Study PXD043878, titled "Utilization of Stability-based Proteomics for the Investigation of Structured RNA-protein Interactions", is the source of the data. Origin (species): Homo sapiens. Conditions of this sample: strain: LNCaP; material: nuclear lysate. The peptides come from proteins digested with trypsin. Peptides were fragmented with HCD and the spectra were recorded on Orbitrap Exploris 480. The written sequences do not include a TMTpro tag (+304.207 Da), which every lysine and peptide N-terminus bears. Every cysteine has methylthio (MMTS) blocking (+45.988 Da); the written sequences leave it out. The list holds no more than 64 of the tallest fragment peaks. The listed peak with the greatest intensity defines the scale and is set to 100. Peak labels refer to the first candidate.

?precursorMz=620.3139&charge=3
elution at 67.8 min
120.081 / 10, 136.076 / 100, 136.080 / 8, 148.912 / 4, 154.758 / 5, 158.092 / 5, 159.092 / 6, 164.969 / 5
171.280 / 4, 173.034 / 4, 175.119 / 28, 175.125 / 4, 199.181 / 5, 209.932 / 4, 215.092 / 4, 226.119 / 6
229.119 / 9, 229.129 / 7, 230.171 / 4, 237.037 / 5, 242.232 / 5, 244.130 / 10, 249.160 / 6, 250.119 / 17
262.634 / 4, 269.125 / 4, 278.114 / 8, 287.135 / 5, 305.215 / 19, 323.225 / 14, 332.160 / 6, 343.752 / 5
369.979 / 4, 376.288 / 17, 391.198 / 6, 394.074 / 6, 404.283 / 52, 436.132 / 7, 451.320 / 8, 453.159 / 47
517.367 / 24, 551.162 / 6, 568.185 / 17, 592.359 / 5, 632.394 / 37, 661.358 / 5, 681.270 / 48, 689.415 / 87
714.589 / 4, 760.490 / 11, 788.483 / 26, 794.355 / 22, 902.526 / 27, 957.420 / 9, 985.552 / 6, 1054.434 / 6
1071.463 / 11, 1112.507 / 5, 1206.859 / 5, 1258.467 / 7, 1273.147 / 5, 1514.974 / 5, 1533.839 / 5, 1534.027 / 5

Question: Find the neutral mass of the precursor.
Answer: 1857.920 Da; that is (m/z − 1.00728) times 3.

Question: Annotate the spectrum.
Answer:
136.076 → imm Y
158.092 → y1-NH3
175.119 → y1
229.119 → int(ID)
250.119 → int(NY-CO)
278.114 → int(NY)
287.135 → y2-NH3
305.215 → whole tag
376.288 → a1
391.198 → int(NYL)
394.074 → int(DCE)
404.283 → b1
436.132 → y3-NH3
453.159 → y3
517.367 → b2
551.162 → y4-NH3
568.185 → y4
632.394 → b3
681.270 → y5
689.415 → b4
760.490 → a5
788.483 → b5
794.355 → y6
902.526 → b6
957.420 → y7
1054.434 → y8-NH3
1071.463 → y8

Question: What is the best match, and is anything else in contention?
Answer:
1. VIDGVNYLIDCER: very strong, 99%